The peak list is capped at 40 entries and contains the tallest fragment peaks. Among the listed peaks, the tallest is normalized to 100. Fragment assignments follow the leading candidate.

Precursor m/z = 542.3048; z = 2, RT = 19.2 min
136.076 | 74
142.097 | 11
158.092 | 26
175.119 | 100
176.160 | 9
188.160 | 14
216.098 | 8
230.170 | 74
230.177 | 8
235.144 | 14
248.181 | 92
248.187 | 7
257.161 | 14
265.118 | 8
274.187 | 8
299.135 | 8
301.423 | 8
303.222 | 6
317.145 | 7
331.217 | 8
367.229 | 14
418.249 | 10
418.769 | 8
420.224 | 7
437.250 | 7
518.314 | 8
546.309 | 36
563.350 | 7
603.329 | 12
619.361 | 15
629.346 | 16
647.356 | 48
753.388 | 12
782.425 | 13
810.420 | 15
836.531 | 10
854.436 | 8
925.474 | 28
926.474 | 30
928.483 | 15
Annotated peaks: y1 = 175.119; y2 = 274.187; y3 = 437.250; y6 = 753.388; b1 = 331.217; b2 = 418.249; b3 = 546.309; b4 = 647.356; b5 = 810.420; y1-17 = 158.092; y2-17 = 257.161; y3-17 = 420.224; b4-18 = 629.346; a1 = 303.222; a3 = 518.314; a4 = 619.361; a5 = 782.425; int(SQ) = 216.098; int(TY) = 265.118; int(SQT-18) = 299.135; int(SQT) = 317.145; imm. Y = 136.076; cleaved tag = 230.170
Candidate: (tmt)-TSQTYVR
Match probability: 98%
Modifications: a TMT 6/10/11-plex tag on the N-terminus | Formula: C44[13C]4H79N12[15N]O15 | Theoretical neutral mass: 1082.5923 Da | Intensity explained: 64% | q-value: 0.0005 | Source protein: Neurotrophin-3 (Ntf3, P20181) | Order taken from the database: none

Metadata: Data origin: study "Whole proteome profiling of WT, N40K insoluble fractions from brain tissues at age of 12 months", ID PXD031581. Taxon: Mus musculus. Protease used: trypsin. MS2 spectra: HCD, acquired on Q Exactive HF.